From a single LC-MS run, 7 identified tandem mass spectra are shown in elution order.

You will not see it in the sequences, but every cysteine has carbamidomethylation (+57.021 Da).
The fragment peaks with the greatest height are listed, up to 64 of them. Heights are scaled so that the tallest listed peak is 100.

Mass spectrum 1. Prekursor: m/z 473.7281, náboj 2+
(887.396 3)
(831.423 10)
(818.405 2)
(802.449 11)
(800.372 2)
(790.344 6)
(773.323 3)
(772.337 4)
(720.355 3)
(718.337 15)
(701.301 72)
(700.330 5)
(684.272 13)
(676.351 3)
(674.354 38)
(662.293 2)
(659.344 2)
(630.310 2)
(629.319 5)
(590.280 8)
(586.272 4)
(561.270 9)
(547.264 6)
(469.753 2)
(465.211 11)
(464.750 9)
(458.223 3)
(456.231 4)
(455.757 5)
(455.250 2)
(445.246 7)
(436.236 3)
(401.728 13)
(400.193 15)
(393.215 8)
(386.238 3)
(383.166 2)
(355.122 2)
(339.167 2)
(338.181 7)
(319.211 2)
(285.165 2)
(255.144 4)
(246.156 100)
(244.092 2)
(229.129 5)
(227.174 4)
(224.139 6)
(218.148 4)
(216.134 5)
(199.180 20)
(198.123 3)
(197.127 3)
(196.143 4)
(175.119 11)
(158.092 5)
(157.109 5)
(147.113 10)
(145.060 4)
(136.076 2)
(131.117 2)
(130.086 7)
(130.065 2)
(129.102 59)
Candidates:
1) RQDWDAR (prob. 99%)
Theoretical neutral mass: 945.4417 Da
Share of listed intensity explained: 45%
Bonds covered: 6 of 6
Observed mass: 945.442 Da
Interpreted peaks:
(887.396 3) = ?
(831.423 10) = ?
(818.405 2) = ?
(802.449 11) = ?
(800.372 2) = ?
(790.344 6) = y6
(773.323 3) = y6-NH3
(772.337 4) = b6
(720.355 3) = ?
(718.337 15) = ?
(701.301 72) = b5
(700.330 5) = ?
(684.272 13) = b5-NH3
(676.351 3) = ?
(674.354 38) = ?
(662.293 2) = y5
(659.344 2) = ?
(630.310 2) = ?
(629.319 5) = ?
(590.280 8) = ?
(586.272 4) = b4
(561.270 9) = ?
(547.264 6) = y4
(469.753 2) = ?
(465.211 11) = prec-NH3++
(464.750 9) = ?
(458.223 3) = ?
(456.231 4) = ?
(455.757 5) = ?
(455.250 2) = ?
(445.246 7) = ?
(436.236 3) = ?
(401.728 13) = ?
(400.193 15) = b3
(393.215 8) = ?
(386.238 3) = ?
(383.166 2) = b3-NH3
(355.122 2) = ?
(339.167 2) = ?
(338.181 7) = ?
(319.211 2) = ?
(285.165 2) = b2
(255.144 4) = ?
(246.156 100) = y2
(244.092 2) = QD internal
(229.129 5) = y2-NH3
(227.174 4) = ?
(224.139 6) = ?
(218.148 4) = ?
(216.134 5) = ?
(199.180 20) = ?
(198.123 3) = ?
(197.127 3) = ?
(196.143 4) = ?
(175.119 11) = y1
(158.092 5) = y1-NH3
(157.109 5) = y1-H2O
(147.113 10) = ?
(145.060 4) = ?
(136.076 2) = ?
(131.117 2) = ?
(130.086 7) = ?
(130.065 2) = ?
(129.102 59) = ?

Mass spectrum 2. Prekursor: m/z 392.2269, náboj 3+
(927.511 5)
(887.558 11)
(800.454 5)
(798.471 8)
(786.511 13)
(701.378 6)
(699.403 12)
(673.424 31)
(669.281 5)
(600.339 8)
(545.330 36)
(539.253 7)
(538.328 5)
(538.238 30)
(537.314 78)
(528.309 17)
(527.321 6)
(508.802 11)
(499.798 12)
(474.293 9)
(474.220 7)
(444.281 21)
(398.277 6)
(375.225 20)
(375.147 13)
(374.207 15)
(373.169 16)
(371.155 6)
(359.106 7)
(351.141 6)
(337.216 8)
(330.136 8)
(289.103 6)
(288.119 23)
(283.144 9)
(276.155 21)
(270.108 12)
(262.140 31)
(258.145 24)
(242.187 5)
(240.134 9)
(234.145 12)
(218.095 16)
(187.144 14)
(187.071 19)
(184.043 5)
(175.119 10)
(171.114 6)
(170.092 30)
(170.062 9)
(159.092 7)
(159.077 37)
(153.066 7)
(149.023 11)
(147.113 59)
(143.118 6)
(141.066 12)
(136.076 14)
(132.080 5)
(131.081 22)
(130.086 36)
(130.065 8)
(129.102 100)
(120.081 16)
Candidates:
1) TGETLKAVVEK (prob. 99%)
Theoretical neutral mass: 1173.6605 Da
Share of listed intensity explained: 65%
Bonds covered: 10 of 10
Organism: Dicentrarchus labrax
Observed mass: 1173.659 Da
Interpreted peaks:
(927.511 5) = ?
(887.558 11) = y8
(800.454 5) = b8
(798.471 8) = ?
(786.511 13) = y7
(701.378 6) = b7
(699.403 12) = ?
(673.424 31) = y6
(669.281 5) = ?
(600.339 8) = ?
(545.330 36) = y5
(539.253 7) = ?
(538.328 5) = ?
(538.238 30) = ?
(537.314 78) = y10++
(528.309 17) = y5-NH3
(527.321 6) = y5-H2O
(508.802 11) = y9++
(499.798 12) = y9-H2O++
(474.293 9) = y4
(474.220 7) = ?
(444.281 21) = y8++
(398.277 6) = KAVV internal
(375.225 20) = y3
(375.147 13) = ?
(374.207 15) = ?
(373.169 16) = ?
(371.155 6) = b4-H2O
(359.106 7) = ?
(351.141 6) = ?
(337.216 8) = y6++
(330.136 8) = ?
(289.103 6) = ?
(288.119 23) = b3
(283.144 9) = ?
(276.155 21) = y2
(270.108 12) = b3-H2O
(262.140 31) = ?
(258.145 24) = y2-H2O
(242.187 5) = LK internal
(240.134 9) = ?
(234.145 12) = ?
(218.095 16) = ?
(187.144 14) = ?
(187.071 19) = GE internal
(184.043 5) = ?
(175.119 10) = ?
(171.114 6) = AV internal
(170.092 30) = ?
(170.062 9) = ?
(159.092 7) = ?
(159.077 37) = b2
(153.066 7) = ?
(149.023 11) = ?
(147.113 59) = y1
(143.118 6) = AV-CO internal
(141.066 12) = b2-H2O
(136.076 14) = ?
(132.080 5) = ?
(131.081 22) = a2
(130.086 36) = y1-NH3
(130.065 8) = ?
(129.102 100) = y1-H2O
(120.081 16) = ?

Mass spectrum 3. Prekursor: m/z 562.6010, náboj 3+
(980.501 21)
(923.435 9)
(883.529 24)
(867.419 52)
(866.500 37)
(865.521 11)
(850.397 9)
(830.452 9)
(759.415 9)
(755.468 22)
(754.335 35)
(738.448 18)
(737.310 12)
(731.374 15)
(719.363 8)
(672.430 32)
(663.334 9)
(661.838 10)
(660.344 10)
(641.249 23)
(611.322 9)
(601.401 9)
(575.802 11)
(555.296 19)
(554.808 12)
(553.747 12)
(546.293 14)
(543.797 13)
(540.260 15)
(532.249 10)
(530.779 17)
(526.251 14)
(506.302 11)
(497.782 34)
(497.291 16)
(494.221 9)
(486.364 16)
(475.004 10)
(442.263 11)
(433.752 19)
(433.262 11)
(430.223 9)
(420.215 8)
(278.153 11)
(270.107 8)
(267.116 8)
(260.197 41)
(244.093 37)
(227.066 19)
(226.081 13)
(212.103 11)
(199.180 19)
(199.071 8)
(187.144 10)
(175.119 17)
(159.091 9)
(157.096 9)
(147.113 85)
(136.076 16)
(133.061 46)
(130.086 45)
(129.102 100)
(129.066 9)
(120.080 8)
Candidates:
1) M[Oxidation]TDTAVKQM[Oxidation]IEQMK (prob. 98%)
Theoretical neutral mass: 1684.7834 Da
Share of listed intensity explained: 25%
Bonds covered: 7 of 13
Organism: Dicentrarchus labrax
Observed mass: 1684.781 Da
Interpreted peaks:
(980.501 21) = ?
(923.435 9) = y7
(883.529 24) = ?
(867.419 52) = ?
(866.500 37) = ?
(865.521 11) = ?
(850.397 9) = ?
(830.452 9) = ?
(759.415 9) = ?
(755.468 22) = ?
(754.335 35) = ?
(738.448 18) = ?
(737.310 12) = ?
(731.374 15) = y6-CH4SO
(719.363 8) = y12++
(672.430 32) = ?
(663.334 9) = ?
(661.838 10) = y11++
(660.344 10) = ?
(641.249 23) = ?
(611.322 9) = y10++
(601.401 9) = ?
(575.802 11) = y9++
(555.296 19) = ?
(554.808 12) = ?
(553.747 12) = ?
(546.293 14) = ?
(543.797 13) = ?
(540.260 15) = ?
(532.249 10) = ?
(530.779 17) = ?
(526.251 14) = ?
(506.302 11) = ?
(497.782 34) = ?
(497.291 16) = ?
(494.221 9) = ?
(486.364 16) = ?
(475.004 10) = ?
(442.263 11) = ?
(433.752 19) = ?
(433.262 11) = ?
(430.223 9) = ?
(420.215 8) = ?
(278.153 11) = y2
(270.107 8) = ?
(267.116 8) = ?
(260.197 41) = ?
(244.093 37) = ?
(227.066 19) = ?
(226.081 13) = ?
(212.103 11) = ?
(199.180 19) = ?
(199.071 8) = ?
(187.144 10) = ?
(175.119 17) = ?
(159.091 9) = ?
(157.096 9) = ?
(147.113 85) = y1
(136.076 16) = ?
(133.061 46) = ?
(130.086 45) = y1-NH3
(129.102 100) = y1-H2O
(129.066 9) = ?
(120.080 8) = ?

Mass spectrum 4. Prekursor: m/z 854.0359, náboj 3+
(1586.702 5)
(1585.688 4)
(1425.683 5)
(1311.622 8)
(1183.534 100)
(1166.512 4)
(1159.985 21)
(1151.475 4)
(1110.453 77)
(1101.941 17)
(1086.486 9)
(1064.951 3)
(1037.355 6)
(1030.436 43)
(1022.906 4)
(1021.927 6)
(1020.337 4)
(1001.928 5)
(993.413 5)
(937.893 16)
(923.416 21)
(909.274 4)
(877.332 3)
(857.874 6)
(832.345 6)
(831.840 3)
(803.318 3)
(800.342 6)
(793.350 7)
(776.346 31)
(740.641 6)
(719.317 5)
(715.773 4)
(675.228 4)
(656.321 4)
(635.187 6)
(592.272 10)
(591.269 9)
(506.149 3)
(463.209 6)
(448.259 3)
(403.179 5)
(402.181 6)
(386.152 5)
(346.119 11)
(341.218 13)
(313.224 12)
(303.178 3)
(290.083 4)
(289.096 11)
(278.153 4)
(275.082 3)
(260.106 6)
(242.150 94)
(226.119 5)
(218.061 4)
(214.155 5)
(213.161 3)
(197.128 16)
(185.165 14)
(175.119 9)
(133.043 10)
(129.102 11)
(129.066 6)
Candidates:
1) GALVCGQCECNKPYFGQQCQR (prob. 99%)
Theoretical neutral mass: 2559.0876 Da
Share of listed intensity explained: 85%
Bonds covered: 19 of 20
Organism: Dicentrarchus labrax
Observed mass: 2559.086 Da
Interpreted peaks:
(1586.702 5) = y12 13C
(1585.688 4) = y12
(1425.683 5) = y11
(1311.622 8) = y10
(1183.534 100) = y9
(1166.512 4) = y9-NH3
(1159.985 21) = y18++
(1151.475 4) = y18-NH3++
(1110.453 77) = y17++
(1101.941 17) = y17-NH3++
(1086.486 9) = y8
(1064.951 3) = ?
(1037.355 6) = ?
(1030.436 43) = y16++
(1022.906 4) = ?
(1021.927 6) = y16-NH3++
(1020.337 4) = ?
(1001.928 5) = y15++
(993.413 5) = y15-NH3++
(937.893 16) = y14++
(923.416 21) = y7
(909.274 4) = ?
(877.332 3) = ?
(857.874 6) = y13++
(832.345 6) = ?
(831.840 3) = ?
(803.318 3) = ?
(800.342 6) = ?
(793.350 7) = y12++
(776.346 31) = y6
(740.641 6) = ?
(719.317 5) = y5
(715.773 4) = ?
(675.228 4) = ?
(656.321 4) = y10++
(635.187 6) = ?
(592.272 10) = y9++
(591.269 9) = y4
(506.149 3) = CGQC internal
(463.209 6) = y3
(448.259 3) = ?
(403.179 5) = CNK internal
(402.181 6) = ?
(386.152 5) = ?
(346.119 11) = CGQ internal
(341.218 13) = b4
(313.224 12) = a4
(303.178 3) = y2
(290.083 4) = CE internal
(289.096 11) = QC internal
(278.153 4) = ?
(275.082 3) = CN internal
(260.106 6) = VC internal
(242.150 94) = b3
(226.119 5) = ?
(218.061 4) = CG internal
(214.155 5) = a3
(213.161 3) = LV internal
(197.128 16) = ?
(185.165 14) = LV-CO internal
(175.119 9) = y1
(133.043 10) = immonium C(cam)
(129.102 11) = ?
(129.066 6) = b2

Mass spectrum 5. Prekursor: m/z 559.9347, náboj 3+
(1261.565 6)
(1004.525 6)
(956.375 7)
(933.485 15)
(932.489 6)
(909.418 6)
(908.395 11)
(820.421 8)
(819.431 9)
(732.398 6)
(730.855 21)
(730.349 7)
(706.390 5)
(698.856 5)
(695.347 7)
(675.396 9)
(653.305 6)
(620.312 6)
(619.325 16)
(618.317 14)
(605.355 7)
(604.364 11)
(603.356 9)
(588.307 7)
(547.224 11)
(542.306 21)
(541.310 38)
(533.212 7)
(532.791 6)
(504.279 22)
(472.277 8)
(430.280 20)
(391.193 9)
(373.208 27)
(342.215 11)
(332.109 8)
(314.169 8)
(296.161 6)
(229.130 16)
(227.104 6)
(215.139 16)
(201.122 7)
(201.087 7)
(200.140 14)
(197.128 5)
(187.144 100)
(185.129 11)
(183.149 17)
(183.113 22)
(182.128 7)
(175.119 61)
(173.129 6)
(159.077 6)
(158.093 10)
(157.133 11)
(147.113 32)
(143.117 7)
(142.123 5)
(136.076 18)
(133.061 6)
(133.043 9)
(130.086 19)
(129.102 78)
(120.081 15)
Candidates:
1) [Gln->pyro-Glu]-QVDCQLNDHIVPEK (prob. 90%)
Theoretical neutral mass: 1676.7828 Da
Share of listed intensity explained: 29%
Bonds covered: 6 of 13
Organism: Dicentrarchus labrax
Observed mass: 1676.782 Da
Interpreted peaks:
(1261.565 6) = ?
(1004.525 6) = ?
(956.375 7) = b8
(933.485 15) = y8-H2O
(932.489 6) = ?
(909.418 6) = ?
(908.395 11) = ?
(820.421 8) = y7-NH3
(819.431 9) = y7-H2O
(732.398 6) = ?
(730.855 21) = ?
(730.349 7) = ?
(706.390 5) = ?
(698.856 5) = ?
(695.347 7) = ?
(675.396 9) = ?
(653.305 6) = b11++
(620.312 6) = ?
(619.325 16) = ?
(618.317 14) = ?
(605.355 7) = ?
(604.364 11) = ?
(603.356 9) = ?
(588.307 7) = y10-NH3++
(547.224 11) = b9++
(542.306 21) = ?
(541.310 38) = ?
(533.212 7) = ?
(532.791 6) = y9++
(504.279 22) = ?
(472.277 8) = y4
(430.280 20) = ?
(391.193 9) = ?
(373.208 27) = y3
(342.215 11) = ?
(332.109 8) = ?
(314.169 8) = ?
(296.161 6) = ?
(229.130 16) = ?
(227.104 6) = ?
(215.139 16) = ?
(201.122 7) = ?
(201.087 7) = ?
(200.140 14) = ?
(197.128 5) = ?
(187.144 100) = ?
(185.129 11) = ?
(183.149 17) = ?
(183.113 22) = a2
(182.128 7) = ?
(175.119 61) = ?
(173.129 6) = ?
(159.077 6) = ?
(158.093 10) = ?
(157.133 11) = ?
(147.113 32) = y1
(143.117 7) = ?
(142.123 5) = ?
(136.076 18) = ?
(133.061 6) = ?
(133.043 9) = immonium C(cam)
(130.086 19) = y1-NH3
(129.102 78) = y1-H2O
(120.081 15) = ?

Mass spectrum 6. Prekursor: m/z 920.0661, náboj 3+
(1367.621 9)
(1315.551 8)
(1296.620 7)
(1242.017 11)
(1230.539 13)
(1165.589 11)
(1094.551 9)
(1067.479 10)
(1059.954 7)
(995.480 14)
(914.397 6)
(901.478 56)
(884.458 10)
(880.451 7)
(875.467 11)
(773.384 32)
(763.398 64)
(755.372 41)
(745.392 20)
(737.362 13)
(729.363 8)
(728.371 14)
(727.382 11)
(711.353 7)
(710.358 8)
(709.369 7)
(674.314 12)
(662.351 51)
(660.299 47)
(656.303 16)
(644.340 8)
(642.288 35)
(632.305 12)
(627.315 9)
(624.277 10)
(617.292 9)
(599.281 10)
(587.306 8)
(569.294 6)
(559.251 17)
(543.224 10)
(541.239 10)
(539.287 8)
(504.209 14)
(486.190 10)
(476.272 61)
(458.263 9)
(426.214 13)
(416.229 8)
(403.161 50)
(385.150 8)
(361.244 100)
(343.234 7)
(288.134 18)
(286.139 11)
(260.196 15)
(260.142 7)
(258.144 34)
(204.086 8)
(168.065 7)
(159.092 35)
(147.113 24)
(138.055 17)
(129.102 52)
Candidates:
1) KFSYDSFCENLHYNEDEKNYR (prob. 90%)
Theoretical neutral mass: 2757.1765 Da
Share of listed intensity explained: 5%
Bonds covered: 5 of 20
Organism: Dicentrarchus labrax
Observed mass: 2757.176 Da
Interpreted peaks:
(1367.621 9) = ?
(1315.551 8) = y20++
(1296.620 7) = ?
(1242.017 11) = y19++
(1230.539 13) = y9
(1165.589 11) = ?
(1094.551 9) = ?
(1067.479 10) = y8
(1059.954 7) = ?
(995.480 14) = ?
(914.397 6) = prec-NH3+++
(901.478 56) = ?
(884.458 10) = ?
(880.451 7) = ?
(875.467 11) = ?
(773.384 32) = ?
(763.398 64) = ?
(755.372 41) = ?
(745.392 20) = ?
(737.362 13) = ?
(729.363 8) = ?
(728.371 14) = ?
(727.382 11) = ?
(711.353 7) = ?
(710.358 8) = ?
(709.369 7) = y5
(674.314 12) = ?
(662.351 51) = ?
(660.299 47) = ?
(656.303 16) = ?
(644.340 8) = ?
(642.288 35) = ?
(632.305 12) = ?
(627.315 9) = ?
(624.277 10) = ?
(617.292 9) = ?
(599.281 10) = ?
(587.306 8) = ?
(569.294 6) = ?
(559.251 17) = ?
(543.224 10) = ?
(541.239 10) = ?
(539.287 8) = ?
(504.209 14) = ?
(486.190 10) = ?
(476.272 61) = ?
(458.263 9) = ?
(426.214 13) = ?
(416.229 8) = ?
(403.161 50) = ?
(385.150 8) = ?
(361.244 100) = ?
(343.234 7) = ?
(288.134 18) = ?
(286.139 11) = ?
(260.196 15) = ?
(260.142 7) = ?
(258.144 34) = ?
(204.086 8) = ?
(168.065 7) = ?
(159.092 35) = ?
(147.113 24) = ?
(138.055 17) = ?
(129.102 52) = ?

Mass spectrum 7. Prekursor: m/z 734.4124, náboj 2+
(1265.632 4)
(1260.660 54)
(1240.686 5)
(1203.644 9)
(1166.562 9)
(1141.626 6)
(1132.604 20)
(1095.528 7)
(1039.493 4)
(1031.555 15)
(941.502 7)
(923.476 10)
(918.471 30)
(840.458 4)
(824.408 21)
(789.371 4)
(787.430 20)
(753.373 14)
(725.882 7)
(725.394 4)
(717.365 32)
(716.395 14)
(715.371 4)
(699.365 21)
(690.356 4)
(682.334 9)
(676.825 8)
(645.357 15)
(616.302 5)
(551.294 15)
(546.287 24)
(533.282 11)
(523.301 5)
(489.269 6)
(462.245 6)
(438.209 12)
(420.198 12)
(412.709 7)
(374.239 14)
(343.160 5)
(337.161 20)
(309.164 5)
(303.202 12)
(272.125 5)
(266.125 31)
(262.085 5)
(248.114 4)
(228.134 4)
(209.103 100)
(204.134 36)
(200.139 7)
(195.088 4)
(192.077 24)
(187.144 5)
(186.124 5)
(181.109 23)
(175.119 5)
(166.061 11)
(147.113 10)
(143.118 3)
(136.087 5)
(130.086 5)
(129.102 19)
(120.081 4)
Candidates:
1) QVVSLTGSELGLHK (prob. 90%)
Theoretical neutral mass: 1466.8093 Da
Share of listed intensity explained: 9%
Bonds covered: 5 of 13
Organism: Dicentrarchus labrax
Observed mass: 1466.810 Da
Interpreted peaks:
(1265.632 4) = ?
(1260.660 54) = ?
(1240.686 5) = y12
(1203.644 9) = ?
(1166.562 9) = ?
(1141.626 6) = y11
(1132.604 20) = ?
(1095.528 7) = ?
(1039.493 4) = ?
(1031.555 15) = ?
(941.502 7) = y9
(923.476 10) = ?
(918.471 30) = ?
(840.458 4) = y8
(824.408 21) = ?
(789.371 4) = ?
(787.430 20) = ?
(753.373 14) = ?
(725.882 7) = ?
(725.394 4) = ?
(717.365 32) = ?
(716.395 14) = ?
(715.371 4) = ?
(699.365 21) = ?
(690.356 4) = ?
(682.334 9) = ?
(676.825 8) = ?
(645.357 15) = ?
(616.302 5) = ?
(551.294 15) = ?
(546.287 24) = ?
(533.282 11) = ?
(523.301 5) = ?
(489.269 6) = ?
(462.245 6) = y9-H2O++
(438.209 12) = ?
(420.198 12) = ?
(412.709 7) = ?
(374.239 14) = ?
(343.160 5) = ?
(337.161 20) = ?
(309.164 5) = ?
(303.202 12) = ?
(272.125 5) = ?
(266.125 31) = ?
(262.085 5) = ?
(248.114 4) = ?
(228.134 4) = b2
(209.103 100) = ?
(204.134 36) = ?
(200.139 7) = a2
(195.088 4) = ?
(192.077 24) = ?
(187.144 5) = ?
(186.124 5) = ?
(181.109 23) = ?
(175.119 5) = ?
(166.061 11) = ?
(147.113 10) = y1
(143.118 3) = ?
(136.087 5) = ?
(130.086 5) = y1-NH3
(129.102 19) = y1-H2O
(120.081 4) = ?
Further peaks fit a co-eluting peptide: AHGATIMAAVGDAVGK (2+), giving y2 204.134, b2 209.103, b3 266.125, y3 303.202, b4 337.161, y4 374.239, b5 438.209, y5 489.269, y6 546.287, b6 551.294, y7 645.357, b7 682.334, y8 716.395, b8 753.373, y9 787.430, b9 824.408, y10 918.471, b10 923.476, y11 1031.555, b12 1095.528, y12 1132.604, b13 1166.562, y13 1203.644, y14 1260.660, b14 1265.632

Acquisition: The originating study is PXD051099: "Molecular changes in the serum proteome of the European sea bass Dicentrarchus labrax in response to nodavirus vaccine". Sample origin: Dicentrarchus labrax. Sample conditions: material: blood serum. Proteins were digested with trypsin. Acquisition instrument: Orbitrap Exploris 480.